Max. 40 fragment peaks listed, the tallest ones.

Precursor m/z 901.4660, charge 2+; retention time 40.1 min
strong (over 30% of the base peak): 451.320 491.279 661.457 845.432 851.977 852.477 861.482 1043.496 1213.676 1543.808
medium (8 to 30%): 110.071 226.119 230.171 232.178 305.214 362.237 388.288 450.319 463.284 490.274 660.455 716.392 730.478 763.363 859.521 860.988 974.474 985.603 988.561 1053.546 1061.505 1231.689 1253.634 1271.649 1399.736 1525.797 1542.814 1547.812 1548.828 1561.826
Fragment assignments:
* 451.320 = y1 +K(tmtpro)
* 661.457 = y3 +PL
* 362.237 = b1 +(tmtpro)-G
* 491.279 = b2 +E
* 716.392 = b4 +PQ
* 845.432 = b5 +E
* 974.474 = b6 +E
* 730.478 = y4-H3PO4
* 859.521 = y5-H3PO4
* 988.561 = y6-H3PO4
* 1213.676 = y8-H3PO4
* 1043.496 = b7-H3PO4
* 1253.634 = b9-H3PO4
* 463.284 = a2
* 852.477 = p-H3PO4 2+
* 226.119 = internal-PQ
* 305.214 = intact tag
Proposed peptides:
* (tmtpro)-GEPQEES(ph)PLK(tmtpro), 0.99
Mods: a TMTpro tag on the N-terminus, phosphorylation on S7 and a TMTpro tag on K10; Molecular formula: C63[13C]14H127N14[15N]4O28P; Calculated monoisotopic mass: 1800.9156 Da; Matched intensity: 61%; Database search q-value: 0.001; Protein match: Bcl-2-associated transcription factor 1 (BCLAF1, Q9NYF8); Protein positions: 171-180; Cleavage: one end was not made by the enzyme

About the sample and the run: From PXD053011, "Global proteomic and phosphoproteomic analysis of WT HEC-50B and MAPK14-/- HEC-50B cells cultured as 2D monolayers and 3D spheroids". The biological material was derived from Homo sapiens. Conditions of this sample: strain: HEC-50B; material: cells; time: 12 days culture; extract: phosphopeptides (Fe-NTA enrichment); mixed conditions: wild type and MAPK14 knockout, 2D monolayer and 3D spheroid; fraction: 4. The protease used was trypsin. Spectra from Orbitrap Exploris 480, fragmentation method HCD.